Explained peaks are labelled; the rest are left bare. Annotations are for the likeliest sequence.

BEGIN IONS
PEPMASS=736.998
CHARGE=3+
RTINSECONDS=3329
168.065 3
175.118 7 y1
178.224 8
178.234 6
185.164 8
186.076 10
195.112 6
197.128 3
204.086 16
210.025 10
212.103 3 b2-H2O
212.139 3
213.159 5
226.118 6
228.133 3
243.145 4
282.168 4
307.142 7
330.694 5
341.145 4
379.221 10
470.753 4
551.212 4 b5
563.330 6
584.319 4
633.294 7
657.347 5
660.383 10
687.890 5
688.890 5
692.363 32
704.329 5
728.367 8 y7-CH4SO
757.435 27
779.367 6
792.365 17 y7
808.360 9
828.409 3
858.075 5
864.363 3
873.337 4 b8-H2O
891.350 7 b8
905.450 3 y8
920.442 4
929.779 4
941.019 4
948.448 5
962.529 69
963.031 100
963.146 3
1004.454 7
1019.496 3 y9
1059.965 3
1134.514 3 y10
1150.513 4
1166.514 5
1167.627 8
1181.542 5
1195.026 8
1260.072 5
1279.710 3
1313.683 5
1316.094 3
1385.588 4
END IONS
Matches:
* QTGM(+31.99)TPDQIADNLGDVM(+15.99)QAR [40%]
* another sequence or form [60%]
Neutral mass: 2207.972 Da

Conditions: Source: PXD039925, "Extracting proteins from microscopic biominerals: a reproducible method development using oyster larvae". The sample derives from Magallana hongkongensis. Method development for extracting proteins from microscopic biominerals, using the larval shells of the Hong Kong oyster. Shell proteins were extracted and analysed by bottom-up proteomics to establish a reproducible workflow. The sample: material: larval shell; time: larva. Digestion protease: trypsin. The instrument was Orbitrap Fusion Lumos, and the fragmentation method was HCD.